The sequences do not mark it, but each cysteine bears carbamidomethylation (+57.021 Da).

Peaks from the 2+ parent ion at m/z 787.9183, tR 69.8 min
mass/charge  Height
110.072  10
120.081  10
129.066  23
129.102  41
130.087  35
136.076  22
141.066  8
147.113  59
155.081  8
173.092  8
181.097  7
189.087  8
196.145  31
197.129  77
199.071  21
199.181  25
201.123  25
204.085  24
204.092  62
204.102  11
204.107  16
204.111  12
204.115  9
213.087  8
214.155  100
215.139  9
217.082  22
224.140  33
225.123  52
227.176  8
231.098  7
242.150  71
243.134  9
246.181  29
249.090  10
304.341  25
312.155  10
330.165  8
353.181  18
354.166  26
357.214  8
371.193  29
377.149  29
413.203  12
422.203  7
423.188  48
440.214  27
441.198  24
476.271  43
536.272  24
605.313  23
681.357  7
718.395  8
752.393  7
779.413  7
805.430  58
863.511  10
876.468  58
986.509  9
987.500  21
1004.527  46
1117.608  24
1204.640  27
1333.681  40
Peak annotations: {"147.113": "y1", "246.181": "y2", "476.271": "y4", "605.313": "y5", "718.395": "y6", "805.430": "y7", "876.468": "y8", "1004.527": "y9", "1117.608": "y10", "1204.640": "y11", "1333.681": "y12", "242.150": "b2", "371.193": "b3", "129.102": "y1-H2O", "130.087": "y1-NH3", "357.214": "y3-H2O", "986.509": "y9-H2O", "987.500": "y9-NH3", "224.140": "b2-H2O", "225.123": "b2-NH3", "353.181": "b3-H2O", "354.166": "b3-NH3", "440.214": "b4-H2O", "441.198": "b4-NH3", "681.357": "b6-H2O", "752.393": "b7-H2O", "214.155": "a2", "189.087": "internal ES-CO", "199.071": "internal ES-H2O", "201.123": "internal SL", "213.087": "internal ET-H2O", "215.139": "internal LE-CO", "217.082": "internal ES", "231.098": "internal ET", "243.134": "internal LE", "312.155": "internal LES-H2O", "330.165": "internal LES"}
Possible identities:
1. QLESLQASLETEVK: near certain, 99%
Modified residues: none
Elemental formula: C67H115N17O26
Calculated monoisotopic mass: 1573.8199 Da
Share of listed intensity explained: 66%
Bond coverage: 11 of 13
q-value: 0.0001
Precursor neutral mass: 1573.822 Da
Order not fixed by the main ion series: Q1-L2, T11-E12

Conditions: For digestion, trypsin was used. The mass spectrometer was Q Exactive.